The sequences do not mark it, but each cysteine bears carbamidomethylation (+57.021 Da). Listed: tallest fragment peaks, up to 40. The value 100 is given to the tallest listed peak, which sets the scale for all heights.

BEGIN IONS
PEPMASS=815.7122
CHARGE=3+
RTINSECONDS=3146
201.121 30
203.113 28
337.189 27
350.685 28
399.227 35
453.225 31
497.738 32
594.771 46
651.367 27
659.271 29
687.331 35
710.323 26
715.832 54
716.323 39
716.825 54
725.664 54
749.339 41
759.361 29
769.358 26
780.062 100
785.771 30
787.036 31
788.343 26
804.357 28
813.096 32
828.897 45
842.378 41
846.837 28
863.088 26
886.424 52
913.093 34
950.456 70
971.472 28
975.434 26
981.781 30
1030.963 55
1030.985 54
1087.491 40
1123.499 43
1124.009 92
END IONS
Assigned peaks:
y10²⁺ 594.77
y12²⁺ +LE 715.83
y15²⁺ +VEL 886.42
y16²⁺ +Q 950.46
y18²⁺ +NC 1087.49
b2 +SI 201.12
Candidate sequences: {"SIANCQVELLENCGHSVVMER": "85%"}
Mods: only the fixed ones
Elemental formula: C99H165N31O35S3
Mass error: -4.0 ppm
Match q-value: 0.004
Species: Homo sapiens
Neutral mass: 2444.115 Da
Stretches of unproven order: S1-I2, N4-C5, V7-L9, L10-E11, N12-R21

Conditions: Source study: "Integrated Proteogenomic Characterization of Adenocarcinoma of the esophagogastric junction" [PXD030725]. Derived from Homo sapiens. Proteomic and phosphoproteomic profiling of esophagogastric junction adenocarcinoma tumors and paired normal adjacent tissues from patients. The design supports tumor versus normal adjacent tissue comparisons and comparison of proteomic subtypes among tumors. Recorded for this sample: material: esophagogastric junction tissue. Cleaved with trypsin. Instrument of acquisition: autoflex.